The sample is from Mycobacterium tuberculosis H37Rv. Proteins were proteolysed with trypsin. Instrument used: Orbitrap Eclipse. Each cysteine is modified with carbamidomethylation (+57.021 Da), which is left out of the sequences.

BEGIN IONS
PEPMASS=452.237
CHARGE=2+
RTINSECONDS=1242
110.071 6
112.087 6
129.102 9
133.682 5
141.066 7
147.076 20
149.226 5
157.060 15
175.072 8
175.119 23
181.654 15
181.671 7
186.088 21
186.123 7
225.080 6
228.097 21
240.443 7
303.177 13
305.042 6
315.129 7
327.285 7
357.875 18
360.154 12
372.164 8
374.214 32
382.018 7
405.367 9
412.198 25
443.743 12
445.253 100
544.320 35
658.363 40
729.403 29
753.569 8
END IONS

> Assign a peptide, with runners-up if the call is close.
SSANVAAGAR
P(correct): 99%

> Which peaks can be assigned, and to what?
mz,ion
112.09,immonium R-NH3
147.08,a2
157.06,b2-H2O
175.07,b2
175.12,y1
186.09,int(AN)
228.10,b3-H2O
303.18,y3
360.15,b4
374.21,y4
445.25,y5
544.32,y6
658.36,y7
729.40,y8

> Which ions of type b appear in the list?
b2 and b4.

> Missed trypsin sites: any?
No site was missed.

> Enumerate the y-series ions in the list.
y1, y3, y4, y5, y6, y7 and y8.